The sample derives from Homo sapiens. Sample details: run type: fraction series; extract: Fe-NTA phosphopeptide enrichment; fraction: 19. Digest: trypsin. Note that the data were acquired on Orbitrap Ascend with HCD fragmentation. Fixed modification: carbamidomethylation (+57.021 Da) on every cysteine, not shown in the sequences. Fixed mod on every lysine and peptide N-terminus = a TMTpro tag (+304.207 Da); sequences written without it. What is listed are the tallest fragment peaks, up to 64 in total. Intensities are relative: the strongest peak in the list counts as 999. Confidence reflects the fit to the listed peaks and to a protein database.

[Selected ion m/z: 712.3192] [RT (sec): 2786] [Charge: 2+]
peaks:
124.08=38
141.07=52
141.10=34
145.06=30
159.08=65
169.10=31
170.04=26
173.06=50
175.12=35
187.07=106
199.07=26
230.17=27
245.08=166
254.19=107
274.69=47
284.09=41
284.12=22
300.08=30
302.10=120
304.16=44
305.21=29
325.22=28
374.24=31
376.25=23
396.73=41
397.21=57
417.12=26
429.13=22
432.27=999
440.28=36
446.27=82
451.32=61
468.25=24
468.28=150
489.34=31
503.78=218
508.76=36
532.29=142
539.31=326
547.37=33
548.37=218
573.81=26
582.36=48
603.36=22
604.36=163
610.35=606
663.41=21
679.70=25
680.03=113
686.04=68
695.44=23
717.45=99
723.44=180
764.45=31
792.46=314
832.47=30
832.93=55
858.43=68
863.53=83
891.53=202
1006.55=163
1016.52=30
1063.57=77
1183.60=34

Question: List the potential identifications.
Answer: YAALS[+79.9663]VDGED
Confidence in the match: 0.99

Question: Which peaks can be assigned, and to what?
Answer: b_1 468.28; b_2 539.31; b_3 610.35; b_4 723.44; y_2-H2O 245.08; y_3-H2O 302.10; y_4-H2O 417.12; b_5-H3PO4 792.46; b_6-H3PO4 891.53; b_7-H3PO4 1006.55; b_8-H3PO4 1063.57; a_1 440.28; a_3 582.36; a_4 695.44; intact tag 305.21

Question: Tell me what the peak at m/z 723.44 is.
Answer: m/z 723.44 is assigned as b_4, that is, the first 4 residues (YAAL), charge 1+.

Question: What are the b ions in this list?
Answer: b1, b2, b3 and b4.

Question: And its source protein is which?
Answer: Eukaryotic translation initiation factor 4B (EIF4B, P23588), residues 593 to 602.